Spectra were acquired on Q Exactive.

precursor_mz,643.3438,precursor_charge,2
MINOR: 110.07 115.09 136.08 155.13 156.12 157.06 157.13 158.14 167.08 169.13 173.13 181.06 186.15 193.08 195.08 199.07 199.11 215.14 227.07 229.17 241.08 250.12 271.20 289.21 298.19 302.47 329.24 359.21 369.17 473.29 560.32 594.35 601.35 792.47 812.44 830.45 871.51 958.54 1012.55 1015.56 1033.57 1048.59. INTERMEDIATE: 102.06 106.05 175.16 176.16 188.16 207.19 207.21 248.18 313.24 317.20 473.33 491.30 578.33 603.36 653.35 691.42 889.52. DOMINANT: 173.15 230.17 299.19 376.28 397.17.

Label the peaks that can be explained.
- 376.28: y1
- 491.30: y2
- 578.33: y3
- 691.42: y4
- 792.47: y5
- 889.52: y6
- 397.17: b1
- 473.29: y2-H2O
- 560.32: y3-H2O
- 871.51: y6-H2O
- 812.44: b6-H3PO4
- 369.17: a1
- 594.35: precursor-H3PO4^2
- 230.17: tag ion

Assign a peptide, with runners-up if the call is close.
(tmt)-S(ph)PTISDK(tmt)
Est. probability: 99%

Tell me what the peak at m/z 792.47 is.
That's y5 at m/z 792.47, in other words the last 5 residues (TISDK), charge 1+.